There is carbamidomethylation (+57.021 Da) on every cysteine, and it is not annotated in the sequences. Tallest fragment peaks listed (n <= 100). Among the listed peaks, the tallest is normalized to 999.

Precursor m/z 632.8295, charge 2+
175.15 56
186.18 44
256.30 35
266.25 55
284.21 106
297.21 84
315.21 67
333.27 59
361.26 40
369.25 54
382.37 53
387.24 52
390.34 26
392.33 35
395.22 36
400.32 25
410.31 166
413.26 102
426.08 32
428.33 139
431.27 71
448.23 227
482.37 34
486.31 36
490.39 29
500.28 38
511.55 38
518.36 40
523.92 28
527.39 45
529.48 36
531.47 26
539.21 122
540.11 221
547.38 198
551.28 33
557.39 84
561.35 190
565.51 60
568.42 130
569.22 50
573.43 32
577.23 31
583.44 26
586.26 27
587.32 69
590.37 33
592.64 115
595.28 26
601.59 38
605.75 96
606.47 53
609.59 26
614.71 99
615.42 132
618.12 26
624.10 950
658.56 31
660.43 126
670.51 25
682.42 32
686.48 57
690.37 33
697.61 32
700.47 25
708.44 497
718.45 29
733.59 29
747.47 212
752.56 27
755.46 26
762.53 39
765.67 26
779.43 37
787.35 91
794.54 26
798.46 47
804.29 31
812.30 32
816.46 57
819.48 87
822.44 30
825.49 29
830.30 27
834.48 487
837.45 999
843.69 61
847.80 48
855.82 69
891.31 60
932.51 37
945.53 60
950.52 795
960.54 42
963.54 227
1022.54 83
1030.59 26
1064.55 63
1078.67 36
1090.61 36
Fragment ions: 175.15 (y1), 297.21 (b3-H2O), 315.21 (b3), 361.26 (y3), 400.32 (a4), 410.31 (b4-H2O), 428.33 (b4), 431.27 (y4-NH3), 448.23 (y4), 540.11 (y9(2+)), 557.39 (b5), 561.35 (y5), 568.42 (y10(2+)), 624.10 (precursor-H2O(2+)), 686.48 (b6-H2O), 690.37 (y6-H2O), 708.44 (y6), 819.48 (y7-H2O), 837.45 (y7), 932.51 (y8-H2O), 950.52 (y8), 1078.67 (y9), 1090.61 (b10)
Proposed sequence: EGKIEFLSGER
How sure: 0.99
Modified residues: none
Monoisotopic mass: 1263.6459 Da
Share of listed intensity explained: 52%
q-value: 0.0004
Neutral mass: 1263.644 Da
Order not fixed by the main ion series: G9-E10

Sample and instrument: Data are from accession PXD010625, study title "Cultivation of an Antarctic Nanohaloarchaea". Sample conditions: run type: fraction series; organism: Candidatus Nanohaloarchaeum antarcticus with Halorubrum lacusprofundi (enrichment co-culture); material: cells (whole cell protein extract); extract: SDS-PAGE gel slice, in-gel trypsin digest; fraction: gel slice 95-175 kDa. The proteins had been digested by trypsin. Mass spectrometer: Orbitrap Fusion Lumos. Fragments were measured at unit resolution, so match them within 0.5 m/z.